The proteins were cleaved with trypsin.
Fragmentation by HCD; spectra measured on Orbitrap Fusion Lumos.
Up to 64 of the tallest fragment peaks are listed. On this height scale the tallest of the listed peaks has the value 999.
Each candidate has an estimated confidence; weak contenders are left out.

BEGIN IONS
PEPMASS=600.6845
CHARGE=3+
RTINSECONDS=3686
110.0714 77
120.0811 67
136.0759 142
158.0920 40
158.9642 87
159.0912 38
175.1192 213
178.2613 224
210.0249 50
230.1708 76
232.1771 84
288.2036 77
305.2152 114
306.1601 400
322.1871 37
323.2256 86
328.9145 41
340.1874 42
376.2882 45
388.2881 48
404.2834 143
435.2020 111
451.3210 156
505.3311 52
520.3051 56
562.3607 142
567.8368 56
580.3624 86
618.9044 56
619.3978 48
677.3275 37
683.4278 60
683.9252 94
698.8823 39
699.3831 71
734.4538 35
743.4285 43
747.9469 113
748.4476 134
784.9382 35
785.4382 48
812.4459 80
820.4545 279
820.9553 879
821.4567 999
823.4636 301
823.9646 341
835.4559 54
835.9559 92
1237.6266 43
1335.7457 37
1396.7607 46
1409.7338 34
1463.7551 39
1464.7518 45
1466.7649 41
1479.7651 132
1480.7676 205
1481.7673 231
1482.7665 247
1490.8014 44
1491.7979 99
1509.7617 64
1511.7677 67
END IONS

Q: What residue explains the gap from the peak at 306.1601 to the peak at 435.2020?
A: With a residue mass of 129.0426, glutamate (E) matches the gap of 129.0419.

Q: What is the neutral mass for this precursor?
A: Evaluating 3 × (m/z − 1.00728) gives 1799.032 Da.

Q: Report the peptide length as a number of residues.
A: It contains 9 residues.

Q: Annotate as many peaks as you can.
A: 306.1601 y2, 175.1192 y1, 404.2834 b1, 562.3607 b4++, 748.4476 b7++ M+1, 305.2152 cleaved tag, 747.9469 b7++, 435.2020 y3, 683.9252 b6++ M+1, 683.4278 b6++, 618.9044 b5++, 505.3311 b2, 1396.7607 y8, 376.2882 a1, 158.0920 y1-NH3, 698.8823 y8++, 159.0912 Imm-W, 677.3275 y5

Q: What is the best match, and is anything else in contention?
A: {"[+304.2071]-VTWK[+304.2071]LEEMR": "99%"}